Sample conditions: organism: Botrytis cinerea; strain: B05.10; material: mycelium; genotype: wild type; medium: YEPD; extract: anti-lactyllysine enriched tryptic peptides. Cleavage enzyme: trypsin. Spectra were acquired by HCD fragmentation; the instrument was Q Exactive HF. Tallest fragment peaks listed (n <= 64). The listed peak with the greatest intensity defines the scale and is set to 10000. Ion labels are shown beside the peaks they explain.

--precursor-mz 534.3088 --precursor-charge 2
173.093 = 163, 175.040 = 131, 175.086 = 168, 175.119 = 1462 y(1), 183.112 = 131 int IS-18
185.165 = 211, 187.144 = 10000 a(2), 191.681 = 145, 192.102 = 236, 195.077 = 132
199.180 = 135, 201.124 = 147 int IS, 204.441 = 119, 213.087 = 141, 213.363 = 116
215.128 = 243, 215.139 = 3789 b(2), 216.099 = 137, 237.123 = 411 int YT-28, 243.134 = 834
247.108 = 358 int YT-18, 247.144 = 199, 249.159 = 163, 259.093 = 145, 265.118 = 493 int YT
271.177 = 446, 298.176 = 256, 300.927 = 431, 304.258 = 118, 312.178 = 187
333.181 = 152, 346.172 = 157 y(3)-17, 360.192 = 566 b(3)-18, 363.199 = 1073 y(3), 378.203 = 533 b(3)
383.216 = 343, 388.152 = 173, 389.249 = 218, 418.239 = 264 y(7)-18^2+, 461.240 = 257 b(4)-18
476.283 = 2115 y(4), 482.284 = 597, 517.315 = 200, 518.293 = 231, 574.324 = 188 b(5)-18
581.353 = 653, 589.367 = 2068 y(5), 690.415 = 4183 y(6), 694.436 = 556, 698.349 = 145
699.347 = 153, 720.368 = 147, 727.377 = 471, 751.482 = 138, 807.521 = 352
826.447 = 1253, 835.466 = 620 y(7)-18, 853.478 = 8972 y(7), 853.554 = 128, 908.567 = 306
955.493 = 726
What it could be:
#1 TLYTLISTR (confident)
Modified residues: none
Precursor error: +0.7 ppm
Matched intensity: 76%
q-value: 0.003
Order not shown by the fragments: T1-L2, S7-T8